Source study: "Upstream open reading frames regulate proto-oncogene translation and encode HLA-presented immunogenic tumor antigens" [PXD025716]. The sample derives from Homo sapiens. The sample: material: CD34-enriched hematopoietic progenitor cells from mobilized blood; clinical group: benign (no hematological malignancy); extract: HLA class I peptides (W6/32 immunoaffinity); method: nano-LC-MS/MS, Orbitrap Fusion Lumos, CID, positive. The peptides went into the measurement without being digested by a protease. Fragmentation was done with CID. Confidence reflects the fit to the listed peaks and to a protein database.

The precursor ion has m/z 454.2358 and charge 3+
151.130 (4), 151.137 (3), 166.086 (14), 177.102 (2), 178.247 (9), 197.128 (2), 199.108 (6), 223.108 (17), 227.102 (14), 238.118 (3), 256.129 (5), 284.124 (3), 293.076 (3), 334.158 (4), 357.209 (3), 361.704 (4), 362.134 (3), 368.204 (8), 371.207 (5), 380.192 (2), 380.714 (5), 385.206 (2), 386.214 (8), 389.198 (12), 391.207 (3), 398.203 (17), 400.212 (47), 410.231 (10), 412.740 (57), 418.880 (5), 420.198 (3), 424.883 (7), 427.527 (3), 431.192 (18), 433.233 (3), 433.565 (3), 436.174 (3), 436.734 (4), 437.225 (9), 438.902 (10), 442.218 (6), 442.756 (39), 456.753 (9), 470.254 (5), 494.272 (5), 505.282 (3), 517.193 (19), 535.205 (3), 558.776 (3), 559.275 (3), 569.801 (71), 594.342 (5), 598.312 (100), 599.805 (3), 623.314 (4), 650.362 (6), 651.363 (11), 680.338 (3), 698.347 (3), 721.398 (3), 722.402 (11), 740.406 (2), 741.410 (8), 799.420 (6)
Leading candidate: RPRSSSQIPEGF - 0.90
Modifications: none
Theoretical neutral mass: 1359.6895 Da
Share of listed intensity explained: 46%
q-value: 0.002
Protein: WD repeat-containing protein 7 (WDR7, Q9Y4E6)
Location: 1149-1160
Measured neutral mass: 1359.686 Da
Order not shown by the fragments: R1-Q7
Explained peaks:
166.086,y1
199.108,internal PE-CO
223.108,y2
227.102,internal PE
284.124,internal PEG
391.207,b7-H2O^2+
400.212,b7^2+
431.192,y4-H2O
456.753,b8^2+
505.282,b9^2+
569.801,b10^2+
598.312,b11^2+
799.420,b7
Apparently also in the isolation window: SPAGVRTAF (2+, m/z 453.24): b3 256.129, y4 494.272, y6 650.362, y7 721.398, b8 740.406